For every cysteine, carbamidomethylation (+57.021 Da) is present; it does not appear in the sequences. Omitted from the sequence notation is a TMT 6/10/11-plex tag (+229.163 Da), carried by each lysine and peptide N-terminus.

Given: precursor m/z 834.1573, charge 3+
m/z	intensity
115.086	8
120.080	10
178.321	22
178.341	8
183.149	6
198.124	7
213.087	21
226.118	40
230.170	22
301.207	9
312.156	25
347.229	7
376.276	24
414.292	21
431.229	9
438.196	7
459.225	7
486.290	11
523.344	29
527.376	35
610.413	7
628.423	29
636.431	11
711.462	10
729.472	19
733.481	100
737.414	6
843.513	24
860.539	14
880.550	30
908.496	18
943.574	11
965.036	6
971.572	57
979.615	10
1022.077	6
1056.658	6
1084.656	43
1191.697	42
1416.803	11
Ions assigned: y1+ +K at 376.276; y2+ +F at 523.344; y3+ +L at 636.431; y4+ +P at 733.481; y5+ +F at 880.550; y6+ +V at 979.615; y8+ +PD at 1191.697; y10+ +PQ at 1416.803; b1+ +A at 301.207; b2+ +L at 414.292; b3+ +L at 527.376; b4+ +T at 628.423; b5+ +T at 729.472; b6+ +N at 843.513; b7+ +Q at 971.572; b8+ +L at 1084.656; b4-H2O+ at 610.413; b5-H2O+ at 711.462; a7+ at 943.574; a8+ at 1056.658; internal PQ-CO at 198.124; internal PD at 213.087; internal PQ at 226.118; internal PDV at 312.156; internal PQPD at 438.196; internal PDVF at 459.225; imm(F) at 120.080; tag ion at 230.170
Proposed peptide: ALLTTNQLPQPDVFPLFK - near certain, 99%
Molecular formula: C113[13C]8H192N24[15N]2O30 | Backbone bonds with an ion: 15 of 17 | Protein's organism: Homo sapiens | Neutral mass: 2499.450 Da

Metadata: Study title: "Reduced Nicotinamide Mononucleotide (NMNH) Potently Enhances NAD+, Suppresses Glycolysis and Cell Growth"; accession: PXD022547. This sample is of Homo sapiens origin. Experimental condition: material: cultured cells. enzyme=trypsin. MS/MS on Orbitrap Fusion Lumos, fragmentation by HCD.